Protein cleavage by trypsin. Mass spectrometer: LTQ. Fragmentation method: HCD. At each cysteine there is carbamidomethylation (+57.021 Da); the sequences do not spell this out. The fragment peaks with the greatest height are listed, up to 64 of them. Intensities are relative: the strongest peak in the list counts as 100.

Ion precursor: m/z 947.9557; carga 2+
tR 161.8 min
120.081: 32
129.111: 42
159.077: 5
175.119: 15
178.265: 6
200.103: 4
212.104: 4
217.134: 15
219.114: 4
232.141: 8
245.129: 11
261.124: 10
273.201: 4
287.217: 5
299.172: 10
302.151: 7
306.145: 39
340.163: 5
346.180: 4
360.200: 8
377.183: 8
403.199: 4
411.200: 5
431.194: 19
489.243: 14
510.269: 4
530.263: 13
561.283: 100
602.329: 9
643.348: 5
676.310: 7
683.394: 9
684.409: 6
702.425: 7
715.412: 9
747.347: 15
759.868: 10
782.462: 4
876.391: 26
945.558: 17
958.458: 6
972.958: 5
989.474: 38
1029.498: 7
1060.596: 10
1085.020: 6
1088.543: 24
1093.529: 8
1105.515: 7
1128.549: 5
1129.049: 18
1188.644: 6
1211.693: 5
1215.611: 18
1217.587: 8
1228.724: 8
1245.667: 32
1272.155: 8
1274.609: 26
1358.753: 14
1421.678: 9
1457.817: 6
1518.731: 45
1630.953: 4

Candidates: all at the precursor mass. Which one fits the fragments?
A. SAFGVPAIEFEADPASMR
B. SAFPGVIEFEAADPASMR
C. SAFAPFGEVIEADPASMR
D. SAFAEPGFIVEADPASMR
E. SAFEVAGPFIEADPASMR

The answer is C. For the b and y ions, the match counts are 7 for A, 7 for B, 15 for C, 11 for D and 8 for E.

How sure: 99%
Peak annotations:
- 175.119: y1
- 561.283: y5
- 676.310: y6
- 747.347: y7
- 876.391: y8
- 989.474: y9
- 1088.543: y10
- 1217.587: y11
- 1274.609: y12
- 1421.678: y13
- 1518.731: y14
- 759.868: y14²⁺
- 159.077: b2
- 306.145: b3
- 377.183: b4
- 217.134: int. PF-CO
- 219.114: int. AF
- 245.129: int. PF
- 302.151: int. PFG
- 431.194: int. PFGE
- 530.263: int. PFGEV
- 643.348: int. PFGEVI
- 120.081: immonium F